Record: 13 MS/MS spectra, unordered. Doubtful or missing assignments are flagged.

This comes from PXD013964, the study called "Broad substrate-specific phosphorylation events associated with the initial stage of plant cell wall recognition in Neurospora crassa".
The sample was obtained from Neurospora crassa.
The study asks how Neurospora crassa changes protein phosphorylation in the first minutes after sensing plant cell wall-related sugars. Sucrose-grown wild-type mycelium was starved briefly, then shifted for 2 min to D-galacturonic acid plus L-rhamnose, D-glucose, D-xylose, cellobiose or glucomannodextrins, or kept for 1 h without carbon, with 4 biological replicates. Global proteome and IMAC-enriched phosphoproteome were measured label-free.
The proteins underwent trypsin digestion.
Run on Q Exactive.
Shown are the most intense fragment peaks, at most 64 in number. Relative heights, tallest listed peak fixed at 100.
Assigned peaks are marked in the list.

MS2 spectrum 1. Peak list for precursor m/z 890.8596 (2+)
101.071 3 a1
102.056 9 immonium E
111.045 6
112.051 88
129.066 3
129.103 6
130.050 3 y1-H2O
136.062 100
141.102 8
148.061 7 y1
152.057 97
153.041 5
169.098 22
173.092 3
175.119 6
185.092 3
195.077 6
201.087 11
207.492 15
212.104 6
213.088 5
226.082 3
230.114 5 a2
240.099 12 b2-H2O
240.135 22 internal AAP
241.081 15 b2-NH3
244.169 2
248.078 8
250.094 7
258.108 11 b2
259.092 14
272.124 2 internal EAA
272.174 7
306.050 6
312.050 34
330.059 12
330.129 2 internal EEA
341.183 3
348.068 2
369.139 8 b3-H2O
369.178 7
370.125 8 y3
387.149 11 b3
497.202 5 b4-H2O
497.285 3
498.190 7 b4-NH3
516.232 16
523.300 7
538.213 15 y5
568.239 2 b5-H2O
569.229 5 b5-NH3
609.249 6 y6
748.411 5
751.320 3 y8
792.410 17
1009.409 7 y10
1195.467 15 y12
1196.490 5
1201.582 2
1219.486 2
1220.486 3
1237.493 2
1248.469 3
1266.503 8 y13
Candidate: QEEQAGEEEAAAPAAEE with a sodium ion in place of a proton (+21.982 Da) (unlocalised) - highly likely
Source protein: 40S ribosomal protein S3 (crp-10, Q7RV52) | Taxon: Neurospora crassa

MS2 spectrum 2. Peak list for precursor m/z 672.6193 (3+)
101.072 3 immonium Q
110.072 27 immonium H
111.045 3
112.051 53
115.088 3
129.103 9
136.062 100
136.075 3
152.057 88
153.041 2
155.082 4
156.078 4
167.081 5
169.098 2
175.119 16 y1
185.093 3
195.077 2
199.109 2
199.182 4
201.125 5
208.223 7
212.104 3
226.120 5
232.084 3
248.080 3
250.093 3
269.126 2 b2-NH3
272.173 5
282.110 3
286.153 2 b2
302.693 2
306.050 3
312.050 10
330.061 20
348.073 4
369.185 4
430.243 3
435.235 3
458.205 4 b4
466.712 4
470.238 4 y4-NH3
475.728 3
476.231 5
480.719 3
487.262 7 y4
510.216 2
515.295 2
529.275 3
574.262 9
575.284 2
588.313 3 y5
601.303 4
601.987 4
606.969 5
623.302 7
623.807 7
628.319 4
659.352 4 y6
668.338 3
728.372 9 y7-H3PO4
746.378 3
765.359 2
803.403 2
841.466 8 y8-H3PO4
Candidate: ERGDSINS[+79.9663]HIS[+79.9663]ATPSQR picked at isotope +1 - about even; or ERGDS[+79.9663]INSHIS[+79.9663]ATPSQR picked at isotope +1 - about even; or ERGDS[+79.9663]INS[+79.9663]HISATPSQR picked at isotope +1 - less likely
Source protein: Carnitine acetyl transferase (NCU01611, Q1K558) | Taxon: Neurospora crassa

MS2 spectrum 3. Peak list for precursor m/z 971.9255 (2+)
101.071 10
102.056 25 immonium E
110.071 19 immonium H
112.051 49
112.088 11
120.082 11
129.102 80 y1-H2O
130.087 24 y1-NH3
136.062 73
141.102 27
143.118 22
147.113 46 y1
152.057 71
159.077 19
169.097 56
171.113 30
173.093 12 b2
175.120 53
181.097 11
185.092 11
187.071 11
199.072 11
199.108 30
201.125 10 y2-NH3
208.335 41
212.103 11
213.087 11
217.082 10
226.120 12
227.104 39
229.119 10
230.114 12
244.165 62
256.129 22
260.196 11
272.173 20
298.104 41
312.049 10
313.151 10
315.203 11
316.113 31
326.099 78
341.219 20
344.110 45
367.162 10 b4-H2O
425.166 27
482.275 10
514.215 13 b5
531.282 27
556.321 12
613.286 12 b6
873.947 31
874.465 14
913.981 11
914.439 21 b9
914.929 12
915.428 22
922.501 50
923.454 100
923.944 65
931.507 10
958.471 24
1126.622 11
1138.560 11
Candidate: TADPEVVAMMS[+79.9663]HPNYAK picked at isotope +2 - about even; or DTPEET[+79.9663]RPGPESSFSPK picked at isotope +2 - less likely

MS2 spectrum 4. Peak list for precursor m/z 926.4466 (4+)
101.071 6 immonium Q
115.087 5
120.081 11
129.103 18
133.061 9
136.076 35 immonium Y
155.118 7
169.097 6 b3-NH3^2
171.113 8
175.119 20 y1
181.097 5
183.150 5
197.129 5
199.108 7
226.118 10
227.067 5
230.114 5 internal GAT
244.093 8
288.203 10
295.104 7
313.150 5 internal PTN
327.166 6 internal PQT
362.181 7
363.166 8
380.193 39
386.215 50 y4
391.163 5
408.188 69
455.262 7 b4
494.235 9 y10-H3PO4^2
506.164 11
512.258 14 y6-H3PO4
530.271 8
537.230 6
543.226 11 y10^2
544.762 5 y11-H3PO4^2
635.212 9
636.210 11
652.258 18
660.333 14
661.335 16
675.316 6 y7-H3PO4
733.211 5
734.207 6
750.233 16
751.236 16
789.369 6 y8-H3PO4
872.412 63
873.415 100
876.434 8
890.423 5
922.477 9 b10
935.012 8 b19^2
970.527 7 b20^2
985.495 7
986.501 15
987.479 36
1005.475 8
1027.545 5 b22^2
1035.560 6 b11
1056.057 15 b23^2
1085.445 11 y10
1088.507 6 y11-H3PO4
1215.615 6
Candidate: KPQTPQGGAGLPGRPVQQAAGGGYGGGATPTNYGS[+79.9663]PGGR picked at isotope +1 - highly likely
Calculated mass: 3700.7496 Da | Source protein: Vesicular-fusion protein SEC18 (NCU03387, Q1K5G2) | Taxon: Neurospora crassa

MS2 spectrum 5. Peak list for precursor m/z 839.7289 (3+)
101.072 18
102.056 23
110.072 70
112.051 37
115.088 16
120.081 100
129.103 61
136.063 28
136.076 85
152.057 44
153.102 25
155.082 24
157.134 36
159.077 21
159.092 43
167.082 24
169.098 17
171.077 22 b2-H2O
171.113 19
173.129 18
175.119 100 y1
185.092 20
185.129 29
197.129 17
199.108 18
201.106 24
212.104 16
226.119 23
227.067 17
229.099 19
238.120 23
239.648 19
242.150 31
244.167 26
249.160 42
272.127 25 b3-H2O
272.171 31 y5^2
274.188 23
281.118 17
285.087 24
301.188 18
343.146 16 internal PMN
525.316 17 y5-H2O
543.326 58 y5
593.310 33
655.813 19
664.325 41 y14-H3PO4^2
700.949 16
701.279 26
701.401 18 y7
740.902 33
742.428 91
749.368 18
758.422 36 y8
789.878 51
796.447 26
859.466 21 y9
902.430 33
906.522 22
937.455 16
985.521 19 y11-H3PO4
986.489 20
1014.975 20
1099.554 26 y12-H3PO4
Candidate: STTGASTTLIGTPMNGS[+79.9663]TGGTPSLAR picked at isotope +1 - highly likely
Calculated mass: 2515.1625 Da | Source protein: MIZ zinc finger protein (NCU06213, U9W851) | Taxon: Neurospora crassa

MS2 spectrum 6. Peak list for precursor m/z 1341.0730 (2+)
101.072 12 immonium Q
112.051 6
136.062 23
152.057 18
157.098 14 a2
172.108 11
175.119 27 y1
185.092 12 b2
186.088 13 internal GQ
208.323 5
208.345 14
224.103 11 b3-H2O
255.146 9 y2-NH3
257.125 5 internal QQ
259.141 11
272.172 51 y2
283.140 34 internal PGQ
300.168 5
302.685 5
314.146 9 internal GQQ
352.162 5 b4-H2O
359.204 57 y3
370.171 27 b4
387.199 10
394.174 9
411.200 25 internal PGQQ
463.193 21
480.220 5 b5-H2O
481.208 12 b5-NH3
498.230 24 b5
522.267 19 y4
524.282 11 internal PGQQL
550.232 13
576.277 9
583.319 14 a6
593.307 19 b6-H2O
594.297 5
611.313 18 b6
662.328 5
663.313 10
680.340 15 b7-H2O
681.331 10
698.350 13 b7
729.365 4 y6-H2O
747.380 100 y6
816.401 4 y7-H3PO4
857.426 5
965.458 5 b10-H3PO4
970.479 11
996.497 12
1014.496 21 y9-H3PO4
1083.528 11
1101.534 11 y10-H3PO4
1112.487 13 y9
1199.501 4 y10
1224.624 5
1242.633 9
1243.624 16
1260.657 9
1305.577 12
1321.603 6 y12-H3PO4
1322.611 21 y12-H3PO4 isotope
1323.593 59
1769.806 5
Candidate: SPGQQLSPTS[+79.9663]PTGYSPTS[+79.9663]PQYSPR picked at isotope +1 - more likely than not; or SPGQQLSPTSPT[+79.9663]GYSPTS[+79.9663]PQYSPR picked at isotope +1 - less likely; or SPGQQLSPT[+79.9663]SPTGYSPTS[+79.9663]PQYSPR picked at isotope +1 - less likely
Source protein: DNA-directed RNA polymerase subunit (NCU02103, Q7SDN0) | Taxon: Neurospora crassa

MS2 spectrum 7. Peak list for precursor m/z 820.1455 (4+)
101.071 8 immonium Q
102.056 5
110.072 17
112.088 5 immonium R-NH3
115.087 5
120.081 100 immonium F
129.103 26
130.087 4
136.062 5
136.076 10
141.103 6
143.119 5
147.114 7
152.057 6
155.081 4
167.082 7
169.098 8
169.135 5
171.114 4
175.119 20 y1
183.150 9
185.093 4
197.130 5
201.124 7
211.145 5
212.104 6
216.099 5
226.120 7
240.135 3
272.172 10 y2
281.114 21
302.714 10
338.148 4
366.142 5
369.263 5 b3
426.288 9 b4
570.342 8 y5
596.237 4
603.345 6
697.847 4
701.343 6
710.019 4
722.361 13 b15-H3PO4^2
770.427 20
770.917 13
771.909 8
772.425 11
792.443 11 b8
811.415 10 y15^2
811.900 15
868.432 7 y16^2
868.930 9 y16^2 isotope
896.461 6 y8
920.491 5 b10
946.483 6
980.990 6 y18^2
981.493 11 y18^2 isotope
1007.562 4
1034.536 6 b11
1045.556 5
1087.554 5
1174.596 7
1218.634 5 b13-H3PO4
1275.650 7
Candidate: RLVGPPGDAGNTT[+79.9663]PQNGFRGPPNPNDQIGPR picked at isotope +1 - more likely than not; or RLVGPPGDAGNT[+79.9663]TPQNGFRGPPNPNDQIGPR picked at isotope +1 - less likely; or RLVGPPGDAGNT[+79.9663]TPQN[+0.9840]GFRGPPNPNDQIGPR - less likely
Source protein: Cell polarity protein (NCU00622, Q7SI30) | Taxon: Neurospora crassa

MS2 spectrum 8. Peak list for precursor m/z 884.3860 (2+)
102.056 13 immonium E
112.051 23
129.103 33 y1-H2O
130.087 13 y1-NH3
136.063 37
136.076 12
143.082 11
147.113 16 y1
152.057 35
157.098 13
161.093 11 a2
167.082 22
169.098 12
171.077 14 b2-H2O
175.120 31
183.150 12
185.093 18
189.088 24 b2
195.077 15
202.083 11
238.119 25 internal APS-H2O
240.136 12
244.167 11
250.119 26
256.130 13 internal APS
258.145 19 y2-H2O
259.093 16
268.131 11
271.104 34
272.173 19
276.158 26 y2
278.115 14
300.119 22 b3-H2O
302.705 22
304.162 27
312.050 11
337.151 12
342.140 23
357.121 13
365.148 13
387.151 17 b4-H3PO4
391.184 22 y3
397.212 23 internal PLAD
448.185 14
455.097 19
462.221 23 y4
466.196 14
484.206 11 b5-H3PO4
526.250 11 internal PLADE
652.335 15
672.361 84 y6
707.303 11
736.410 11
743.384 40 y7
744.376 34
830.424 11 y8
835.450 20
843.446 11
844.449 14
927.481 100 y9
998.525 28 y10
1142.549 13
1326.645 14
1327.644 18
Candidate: STES[+79.9663]PSTAPSAPLADEK - highly likely; or STESPS[+79.9663]TAPSAPLADEK - less likely
Calculated mass: 1766.7612 Da | Source protein: N-acetyltransferase domain-containing protein (NCU07126, Q7S6C6) | Taxon: Neurospora crassa

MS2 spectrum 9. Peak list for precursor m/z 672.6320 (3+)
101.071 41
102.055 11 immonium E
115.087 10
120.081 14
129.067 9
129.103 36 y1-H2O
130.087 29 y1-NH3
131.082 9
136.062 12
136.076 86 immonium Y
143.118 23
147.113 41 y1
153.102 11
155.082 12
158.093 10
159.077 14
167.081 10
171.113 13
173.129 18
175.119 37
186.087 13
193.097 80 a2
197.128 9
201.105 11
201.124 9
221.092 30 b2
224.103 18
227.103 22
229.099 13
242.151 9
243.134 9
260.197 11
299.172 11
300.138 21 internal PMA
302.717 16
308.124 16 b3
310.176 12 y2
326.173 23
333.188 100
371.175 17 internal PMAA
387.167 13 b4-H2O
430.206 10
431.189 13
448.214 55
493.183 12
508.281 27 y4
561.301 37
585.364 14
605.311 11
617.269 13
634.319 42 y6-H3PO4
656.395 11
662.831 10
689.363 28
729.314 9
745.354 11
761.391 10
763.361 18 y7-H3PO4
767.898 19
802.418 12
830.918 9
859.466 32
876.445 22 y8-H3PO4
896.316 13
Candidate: GYSPMAAYTVIEGS[+79.9663]PTYK picked at isotope +1 - highly likely
Calculated mass: 2013.8795 Da | Source protein: Transcription factor MST12 (pp-1, Q1K623) | Taxon: Neurospora crassa

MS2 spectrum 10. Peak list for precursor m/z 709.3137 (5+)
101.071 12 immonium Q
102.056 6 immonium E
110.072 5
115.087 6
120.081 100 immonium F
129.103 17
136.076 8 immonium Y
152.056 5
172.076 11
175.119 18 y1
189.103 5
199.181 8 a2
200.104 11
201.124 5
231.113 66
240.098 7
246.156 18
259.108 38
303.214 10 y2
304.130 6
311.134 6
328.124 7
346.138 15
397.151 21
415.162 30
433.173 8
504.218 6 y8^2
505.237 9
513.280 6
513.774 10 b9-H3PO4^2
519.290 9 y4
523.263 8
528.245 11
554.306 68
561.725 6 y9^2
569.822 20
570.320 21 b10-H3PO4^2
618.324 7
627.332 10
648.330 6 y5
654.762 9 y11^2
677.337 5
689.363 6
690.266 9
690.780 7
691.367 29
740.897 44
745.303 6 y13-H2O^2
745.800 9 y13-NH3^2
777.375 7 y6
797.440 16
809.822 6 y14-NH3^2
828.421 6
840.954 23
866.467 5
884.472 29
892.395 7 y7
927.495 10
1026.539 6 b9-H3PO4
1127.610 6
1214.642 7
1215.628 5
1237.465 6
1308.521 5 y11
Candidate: LIRYPS[+79.9663]AENLESSFFAQQAADDDDEESEKR picked at isotope +2 - highly likely
Calculated mass: 3539.5366 Da | Source protein: Mannose-1-phosphate guanyltransferase (NCU05937, Q7S2E1) | Taxon: Neurospora crassa

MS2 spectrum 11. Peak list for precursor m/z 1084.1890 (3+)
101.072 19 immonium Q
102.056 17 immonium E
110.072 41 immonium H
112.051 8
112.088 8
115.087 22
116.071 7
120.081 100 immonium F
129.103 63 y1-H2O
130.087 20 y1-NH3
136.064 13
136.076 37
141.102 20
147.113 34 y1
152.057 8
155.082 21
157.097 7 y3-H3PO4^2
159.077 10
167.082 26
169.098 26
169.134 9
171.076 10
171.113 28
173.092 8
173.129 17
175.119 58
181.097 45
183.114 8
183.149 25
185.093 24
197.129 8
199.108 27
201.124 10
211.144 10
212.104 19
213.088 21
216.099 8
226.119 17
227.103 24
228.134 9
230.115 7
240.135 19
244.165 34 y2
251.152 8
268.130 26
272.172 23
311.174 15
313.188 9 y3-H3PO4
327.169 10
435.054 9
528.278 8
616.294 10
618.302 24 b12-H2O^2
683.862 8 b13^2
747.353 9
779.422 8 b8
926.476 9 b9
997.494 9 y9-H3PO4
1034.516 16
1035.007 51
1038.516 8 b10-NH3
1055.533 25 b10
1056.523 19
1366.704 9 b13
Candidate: KHSANAGLFEPTLPSTSTSNLDQIQAES[+79.9663]PK picked at isotope +2 - highly likely
Calculated mass: 3247.5398 Da | Source protein: HbrB-like protein (NCU01542, Q7RWZ2) | Taxon: Neurospora crassa

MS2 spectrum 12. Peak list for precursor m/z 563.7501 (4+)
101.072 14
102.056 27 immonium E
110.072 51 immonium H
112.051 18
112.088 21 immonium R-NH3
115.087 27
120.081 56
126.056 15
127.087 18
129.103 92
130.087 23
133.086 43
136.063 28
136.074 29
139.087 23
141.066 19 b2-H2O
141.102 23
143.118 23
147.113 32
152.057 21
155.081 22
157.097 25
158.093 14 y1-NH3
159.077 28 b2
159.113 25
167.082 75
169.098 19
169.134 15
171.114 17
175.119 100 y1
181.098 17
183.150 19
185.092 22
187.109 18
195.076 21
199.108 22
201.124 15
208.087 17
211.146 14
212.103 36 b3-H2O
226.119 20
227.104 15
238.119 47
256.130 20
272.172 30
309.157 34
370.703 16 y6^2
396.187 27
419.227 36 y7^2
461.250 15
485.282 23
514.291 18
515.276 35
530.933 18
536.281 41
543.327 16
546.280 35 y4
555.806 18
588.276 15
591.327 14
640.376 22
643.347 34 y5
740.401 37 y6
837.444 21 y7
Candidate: ASAT[+79.9663]PESGNTESTTPPPPHHR picked at isotope +1 - less likely; or ASATPES[+79.9663]GNTESTTPPPPHHR picked at isotope +1 - less likely; or ASATPESGNTES[+79.9663]TTPPPPHHR picked at isotope +1 - less likely; or ASATPESGNT[+79.9663]ESTTPPPPHHR picked at isotope +1 - less likely

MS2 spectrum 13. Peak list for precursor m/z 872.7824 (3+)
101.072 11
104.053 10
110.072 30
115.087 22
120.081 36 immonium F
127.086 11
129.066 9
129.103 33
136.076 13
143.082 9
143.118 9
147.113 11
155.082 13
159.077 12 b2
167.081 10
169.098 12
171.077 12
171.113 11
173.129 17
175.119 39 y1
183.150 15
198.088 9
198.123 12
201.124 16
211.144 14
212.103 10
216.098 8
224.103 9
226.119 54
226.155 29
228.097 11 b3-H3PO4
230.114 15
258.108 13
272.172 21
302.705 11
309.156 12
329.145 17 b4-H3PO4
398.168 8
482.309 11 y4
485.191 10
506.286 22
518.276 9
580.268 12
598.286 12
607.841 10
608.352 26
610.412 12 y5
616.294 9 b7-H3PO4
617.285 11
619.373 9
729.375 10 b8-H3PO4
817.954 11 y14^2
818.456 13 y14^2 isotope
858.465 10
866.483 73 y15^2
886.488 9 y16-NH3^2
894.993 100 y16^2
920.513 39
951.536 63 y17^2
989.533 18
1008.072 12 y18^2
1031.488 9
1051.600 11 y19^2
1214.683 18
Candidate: SAS[+79.9663]TSSILGPPPTAPERFEKPPLR picked at isotope +1 - about even; or SASTS[+79.9663]SILGPPPTAPERFEKPPLR picked at isotope +1 - less likely; or SAST[+79.9663]SSILGPPPTAPERFEKPPLR picked at isotope +1 - less likely; or S[+79.9663]ASTSSILGPPPTAPERFEKPPLR picked at isotope +1 - less likely
Source protein: Ubiquitin carboxyl-terminal hydrolase (NCU08378, V5IQ34) | Taxon: Neurospora crassa